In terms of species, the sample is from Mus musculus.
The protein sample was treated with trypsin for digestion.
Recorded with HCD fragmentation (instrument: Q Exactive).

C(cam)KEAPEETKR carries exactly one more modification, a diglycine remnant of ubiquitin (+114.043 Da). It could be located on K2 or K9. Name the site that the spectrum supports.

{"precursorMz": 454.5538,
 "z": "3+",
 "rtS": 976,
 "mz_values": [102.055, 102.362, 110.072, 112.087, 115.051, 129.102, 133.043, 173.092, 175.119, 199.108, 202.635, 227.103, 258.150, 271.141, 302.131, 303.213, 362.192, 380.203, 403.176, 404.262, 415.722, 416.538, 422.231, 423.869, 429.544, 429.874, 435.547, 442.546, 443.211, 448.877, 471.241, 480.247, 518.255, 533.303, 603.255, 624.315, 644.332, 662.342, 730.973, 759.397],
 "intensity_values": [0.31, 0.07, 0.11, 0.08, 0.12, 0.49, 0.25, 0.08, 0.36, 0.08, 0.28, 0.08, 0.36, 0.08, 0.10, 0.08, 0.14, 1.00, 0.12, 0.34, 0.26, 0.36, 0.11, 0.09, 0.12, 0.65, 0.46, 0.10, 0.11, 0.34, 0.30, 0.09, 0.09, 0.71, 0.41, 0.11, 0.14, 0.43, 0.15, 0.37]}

The ion evidence from y6^2 at 380.203, y4 at 533.303 and y5 at 662.342 matches a modified K2 and not a modification on K9. With the modification at K2, the peptide reads C(cam)K(gg)EAPEETKR.

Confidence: 99%
Marked peaks: 102.055 -> immonium E, 112.087 -> immonium R-NH3, 133.043 -> a1, 175.119 -> y1, 199.108 -> PE-CO internal, 202.635 -> y3^2, 227.103 -> PE internal, 258.150 -> y4-H2O^2, 302.131 -> b4^2, 303.213 -> y2, 380.203 -> y6^2, 403.176 -> b2, 404.262 -> y3, 415.722 -> y7^2, 448.877 -> precursor-NH3^3, 471.241 -> y8-H2O^2, 480.247 -> y8^2, 533.303 -> y4, 603.255 -> b4, 644.332 -> y5-H2O, 662.342 -> y5, 759.397 -> y6